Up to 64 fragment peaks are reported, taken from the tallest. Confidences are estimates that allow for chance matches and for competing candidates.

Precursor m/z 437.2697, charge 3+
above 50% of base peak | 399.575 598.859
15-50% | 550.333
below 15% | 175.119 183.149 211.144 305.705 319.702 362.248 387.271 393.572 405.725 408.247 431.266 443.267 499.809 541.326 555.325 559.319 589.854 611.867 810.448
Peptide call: LPTLRAVGDVLR
Assignment confidence: 0.99
Other candidates: none close
PTMs: none
Formula: C58H104N18O16
Precursor mass error: -0.4 ppm
Backbone bonds with an ion: 7 of 11
Neutral mass: 1308.787 Da
Assignments: 175.119 y(1), 183.149 a(2), 211.144 b(2), 387.271 y(3), 399.575 y(11)³⁺, 431.266 p-H2O³⁺, 443.267 y(8)²⁺, 499.809 y(9)²⁺, 541.326 y(10)-H2O²⁺, 550.333 y(10)²⁺, 559.319 y(5), 589.854 y(11)-H2O²⁺, 598.859 y(11)²⁺

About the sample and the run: Experimental condition: run type: standard. Fragmentation type: HCD. The peptides are synthetic standards.